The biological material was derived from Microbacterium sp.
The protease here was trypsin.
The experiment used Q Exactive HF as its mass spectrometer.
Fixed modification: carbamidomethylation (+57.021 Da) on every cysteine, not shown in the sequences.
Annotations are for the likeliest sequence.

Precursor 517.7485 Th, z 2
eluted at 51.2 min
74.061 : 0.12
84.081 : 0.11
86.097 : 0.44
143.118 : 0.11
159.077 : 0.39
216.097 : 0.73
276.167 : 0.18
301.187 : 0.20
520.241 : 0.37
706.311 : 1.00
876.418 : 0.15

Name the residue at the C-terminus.
It is arginine (R).

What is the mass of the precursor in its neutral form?
In daltons, 1033.482, from (m/z − 1.00728) × 2.

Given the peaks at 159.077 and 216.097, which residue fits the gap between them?
Observed 57.020, residue mass 57.021, matched to glycine (G).

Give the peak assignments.
y2 +TR 276.167
y4 +DE 520.241
y5 +W 706.311
y7 +GL 876.418
b2 +TG 159.077
b3 +G 216.097
a1 74.061
immonium L/I 86.097

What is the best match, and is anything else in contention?
TGGLWDETR
Posterior probability: 99%
Other contenders: none found

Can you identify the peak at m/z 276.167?
At m/z 276.167 the ion is y2, which denotes the last 2 residues (TR), charge 1+.

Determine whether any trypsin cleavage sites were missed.
No site was missed.

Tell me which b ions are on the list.
b2 and b3.

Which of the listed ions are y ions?
y2, y4, y5 and y7.